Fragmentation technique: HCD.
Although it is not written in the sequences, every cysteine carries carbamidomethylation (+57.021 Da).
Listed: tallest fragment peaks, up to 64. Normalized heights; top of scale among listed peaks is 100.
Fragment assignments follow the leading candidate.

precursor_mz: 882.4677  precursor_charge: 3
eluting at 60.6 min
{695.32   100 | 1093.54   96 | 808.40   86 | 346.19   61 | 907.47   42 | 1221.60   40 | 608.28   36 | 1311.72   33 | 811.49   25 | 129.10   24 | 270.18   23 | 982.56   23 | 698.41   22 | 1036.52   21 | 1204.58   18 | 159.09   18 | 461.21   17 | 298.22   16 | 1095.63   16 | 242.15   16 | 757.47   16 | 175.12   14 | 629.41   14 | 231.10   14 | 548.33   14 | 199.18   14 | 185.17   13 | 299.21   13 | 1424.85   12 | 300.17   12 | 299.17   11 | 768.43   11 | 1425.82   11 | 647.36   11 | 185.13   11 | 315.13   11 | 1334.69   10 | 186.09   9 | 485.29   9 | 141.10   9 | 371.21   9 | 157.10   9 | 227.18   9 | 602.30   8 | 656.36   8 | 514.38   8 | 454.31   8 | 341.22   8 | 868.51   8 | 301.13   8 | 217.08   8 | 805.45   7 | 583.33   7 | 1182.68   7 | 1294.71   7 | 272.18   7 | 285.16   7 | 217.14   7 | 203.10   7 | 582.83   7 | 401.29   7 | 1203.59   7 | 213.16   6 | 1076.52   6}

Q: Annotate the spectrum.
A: 695.32 [y6]; 1093.54 [y10]; 808.40 [y7]; 346.19 [y3]; 907.47 [y8]; 1221.60 [y11]; 608.28 [y5]; 1311.72 [b12]; 811.49 [b7]; 270.18 [internal VLG]; 982.56 [b9]; 698.41 [b6]; 1036.52 [y9]; 1204.58 [y11-NH3]; 159.09 [Imm-W]; 461.21 [y4]; 1095.63 [b10]; 242.15 [internal IQ]; 175.12 [y1]; 548.33 [b10^2]; 185.17 [internal VL-CO]; 299.21 [b3]; 300.17 [b5^2]; 299.17 [internal IQG]; 647.36 [b12-H2O^2]; 315.13 [internal QGE]; 1334.69 [y12]; 186.09 [internal QG]; 485.29 [b4]; 141.10 [b3-H2O^2]; 602.30 [y11-H2O^2]; 656.36 [b12^2]; 868.51 [b8]; 301.13 [internal WN]; 217.08 [internal SE]; 805.45 [b15^2]; 583.33 [b11-NH3^2]; 1182.68 [b11]; 285.16 [internal LGN]; 582.83 [b11-H2O^2]; 1203.59 [y11-H2O]; 213.16 [internal VL]; 1076.52 [y10-NH3]

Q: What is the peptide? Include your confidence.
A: KAVWNVLGNLSEIQGEVLSFDGNR, probability 99%

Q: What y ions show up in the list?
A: y1, y3, y4, y5, y6, y7, y8, y9, y10, y11 and y12.

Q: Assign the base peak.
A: m/z 695.32 is y6: the last 6 residues (SFDGNR), charge 1+.